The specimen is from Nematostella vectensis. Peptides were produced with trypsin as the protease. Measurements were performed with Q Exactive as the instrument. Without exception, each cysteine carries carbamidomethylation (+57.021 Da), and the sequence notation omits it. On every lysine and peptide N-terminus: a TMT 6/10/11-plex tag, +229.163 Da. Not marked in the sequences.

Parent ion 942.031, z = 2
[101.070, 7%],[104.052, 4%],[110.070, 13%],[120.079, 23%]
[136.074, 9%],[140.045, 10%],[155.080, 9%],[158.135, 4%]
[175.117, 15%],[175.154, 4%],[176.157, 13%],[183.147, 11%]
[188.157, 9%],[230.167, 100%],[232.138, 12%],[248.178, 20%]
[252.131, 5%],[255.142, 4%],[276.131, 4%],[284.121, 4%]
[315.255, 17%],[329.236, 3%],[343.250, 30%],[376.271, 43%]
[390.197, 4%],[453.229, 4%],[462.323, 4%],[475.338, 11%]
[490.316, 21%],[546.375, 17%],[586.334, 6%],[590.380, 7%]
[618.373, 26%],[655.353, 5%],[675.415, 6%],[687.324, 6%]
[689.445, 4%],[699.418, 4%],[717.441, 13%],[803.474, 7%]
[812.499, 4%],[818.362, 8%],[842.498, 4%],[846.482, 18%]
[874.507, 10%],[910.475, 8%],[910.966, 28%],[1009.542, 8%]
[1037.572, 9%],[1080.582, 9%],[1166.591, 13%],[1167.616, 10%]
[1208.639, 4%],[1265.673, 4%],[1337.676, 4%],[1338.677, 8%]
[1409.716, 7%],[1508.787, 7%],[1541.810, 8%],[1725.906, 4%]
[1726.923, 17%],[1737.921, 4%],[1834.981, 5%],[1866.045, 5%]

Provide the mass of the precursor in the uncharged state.
The calculation (m/z − 1.00728) × 2 returns 1882.047 Da.

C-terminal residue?
K, lysine.

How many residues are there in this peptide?
Residues: 12.

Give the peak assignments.
230.17: whole tag
376.27: y(1)
343.25: b(1)
618.37: b(3)
120.08: imm F
490.32: b(2)
846.48: b(5)
315.26: a(1)
546.38: y(3)
717.44: b(4)
475.34: y(2)
874.51: y(6)
1037.57: y(7)
1080.58: b(7)
136.07: imm Y
1009.54: b(6)
590.38: a(3)
101.07: imm Q
803.47: y(5)
675.42: y(4)
689.45: a(4)
1265.67: y(9)
276.13: internal-FQ
1208.64: b(8)
462.32: a(2)
1337.68: b(9)

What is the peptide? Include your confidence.
1) LFQVEYAQEAVK [99%]